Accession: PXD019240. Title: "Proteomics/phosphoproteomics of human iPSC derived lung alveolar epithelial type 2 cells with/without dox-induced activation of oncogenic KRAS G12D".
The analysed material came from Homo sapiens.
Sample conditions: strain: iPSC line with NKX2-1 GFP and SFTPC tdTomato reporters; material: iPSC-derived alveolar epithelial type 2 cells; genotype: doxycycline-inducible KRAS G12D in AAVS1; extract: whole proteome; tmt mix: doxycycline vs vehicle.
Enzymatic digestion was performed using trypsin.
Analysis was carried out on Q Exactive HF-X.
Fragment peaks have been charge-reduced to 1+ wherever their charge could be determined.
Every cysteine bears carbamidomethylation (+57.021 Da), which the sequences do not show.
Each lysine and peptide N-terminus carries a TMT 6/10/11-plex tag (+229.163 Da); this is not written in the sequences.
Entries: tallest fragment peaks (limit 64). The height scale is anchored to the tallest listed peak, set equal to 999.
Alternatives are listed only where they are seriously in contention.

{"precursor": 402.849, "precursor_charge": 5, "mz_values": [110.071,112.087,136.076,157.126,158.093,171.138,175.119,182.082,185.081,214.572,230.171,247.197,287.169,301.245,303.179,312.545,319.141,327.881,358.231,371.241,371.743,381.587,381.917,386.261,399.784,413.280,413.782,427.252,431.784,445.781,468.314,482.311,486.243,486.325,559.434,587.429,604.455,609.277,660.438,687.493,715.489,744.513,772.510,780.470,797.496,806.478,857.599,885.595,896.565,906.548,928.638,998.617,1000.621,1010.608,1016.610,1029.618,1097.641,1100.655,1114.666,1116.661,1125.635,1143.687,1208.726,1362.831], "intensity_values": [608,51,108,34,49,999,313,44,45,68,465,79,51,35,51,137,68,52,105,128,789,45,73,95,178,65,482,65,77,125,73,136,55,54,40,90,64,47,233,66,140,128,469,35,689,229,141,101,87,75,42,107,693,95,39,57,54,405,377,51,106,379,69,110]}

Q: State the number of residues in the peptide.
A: 11 residues long.

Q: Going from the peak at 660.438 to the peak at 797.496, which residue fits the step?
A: The interval measures 137.058 and matches histidine (H), residue mass 137.059.

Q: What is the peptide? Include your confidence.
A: KQGLDNVHKQR
Conf.: 99%

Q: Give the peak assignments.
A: 110.071 is imm(H), 112.087 is imm(R-NH3), 158.093 is y1-NH3+, 175.119 is y1+, 230.171 is intact tag, 303.179 is y2+, 486.325 is internal-KQ, 559.434 is a1+, 587.429 is b1+, 660.438 is y3+, 687.493 is a2+, 715.489 is b2+, 744.513 is a3+, 772.510 is b3+, 780.470 is y4-NH3+, 797.496 is y4+, 857.599 is a4+, 885.595 is b4+, 896.565 is y5+, 1000.621 is b5+, 1010.608 is y6+, 1097.641 is b6-NH3+, 1114.666 is b6+, 1125.635 is y7+

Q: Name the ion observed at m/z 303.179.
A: m/z 303.179 is labelled y2+, which refers to the last 2 residues (QR), charge 1+.